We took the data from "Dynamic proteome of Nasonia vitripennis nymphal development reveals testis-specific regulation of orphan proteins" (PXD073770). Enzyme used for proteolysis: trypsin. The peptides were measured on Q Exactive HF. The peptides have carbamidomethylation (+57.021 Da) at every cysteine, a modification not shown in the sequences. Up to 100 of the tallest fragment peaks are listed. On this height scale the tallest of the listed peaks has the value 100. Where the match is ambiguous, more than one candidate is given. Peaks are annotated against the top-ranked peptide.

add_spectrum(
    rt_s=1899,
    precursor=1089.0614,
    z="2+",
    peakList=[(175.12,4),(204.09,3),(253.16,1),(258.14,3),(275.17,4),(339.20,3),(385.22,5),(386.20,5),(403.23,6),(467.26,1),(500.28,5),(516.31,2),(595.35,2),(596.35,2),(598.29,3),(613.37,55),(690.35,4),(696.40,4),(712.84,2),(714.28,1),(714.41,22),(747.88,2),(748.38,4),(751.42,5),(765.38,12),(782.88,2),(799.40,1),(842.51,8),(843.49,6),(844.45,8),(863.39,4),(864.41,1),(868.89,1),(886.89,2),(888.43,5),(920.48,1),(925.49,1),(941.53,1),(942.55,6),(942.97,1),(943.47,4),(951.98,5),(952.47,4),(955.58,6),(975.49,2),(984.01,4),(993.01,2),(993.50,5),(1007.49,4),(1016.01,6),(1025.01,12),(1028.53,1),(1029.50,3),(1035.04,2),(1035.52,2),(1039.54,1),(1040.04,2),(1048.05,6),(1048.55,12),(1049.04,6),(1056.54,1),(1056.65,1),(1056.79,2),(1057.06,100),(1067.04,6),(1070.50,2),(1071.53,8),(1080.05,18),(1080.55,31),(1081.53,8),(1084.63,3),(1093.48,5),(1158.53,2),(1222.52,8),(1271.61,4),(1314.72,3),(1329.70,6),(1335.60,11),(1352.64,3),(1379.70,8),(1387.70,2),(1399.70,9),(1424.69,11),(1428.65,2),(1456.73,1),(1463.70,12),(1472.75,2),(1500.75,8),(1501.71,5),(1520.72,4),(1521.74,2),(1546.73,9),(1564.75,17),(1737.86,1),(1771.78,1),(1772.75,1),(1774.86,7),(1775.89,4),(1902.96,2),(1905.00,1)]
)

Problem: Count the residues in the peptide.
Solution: 18 residues.

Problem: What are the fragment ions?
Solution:
- y2, 275.17
- y3, 403.23
- y4, 516.31
- y5, 613.37
- y6, 714.41
- y7, 842.51
- y8, 955.58
- y9, 1084.63
- y11, 1314.72
- b4, 500.28
- b7, 863.39
- b9, 1093.48
- b10, 1222.52
- b11, 1335.60
- b12, 1463.70
- b13, 1564.75
- b13^2, 782.88
- b15, 1774.86
- b16, 1902.96
- b16^2, 951.98
- b17^2, 1016.01
- y2-NH3, 258.14
- y3-H2O, 385.22
- y3-NH3, 386.20
- y5-NH3, 596.35
- y6-H2O, 696.40
- b2-NH3, 253.16
- b10-CH4SO, 1158.53
- b11-CH4SO, 1271.61
- b12-CH4SO, 1399.70
- b13-CH4SO, 1500.75
- b13-H2O, 1546.73
- b16-H2O^2, 942.97
- b16-NH3^2, 943.47
- b17-NH3^2, 1007.49
- parent-CH4SO^2, 1057.06
- parent-H2O^2, 1080.05
- parent-NH3^2, 1080.55
- int. PLQ, 339.20
- int. PLQQ, 467.26

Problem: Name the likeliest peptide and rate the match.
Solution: IRTEM[+15.9949]SETEEIKTPLQQK
Estimated probability: 99%
Also possible: none close

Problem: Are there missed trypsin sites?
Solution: 2 (after R2 and K12).

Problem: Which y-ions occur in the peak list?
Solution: y2, y3, y4, y5, y6, y7, y8, y9 and y11.

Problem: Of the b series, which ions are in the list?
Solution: b4, b7, b9, b10, b11, b12, b13, b15, b16 and b17.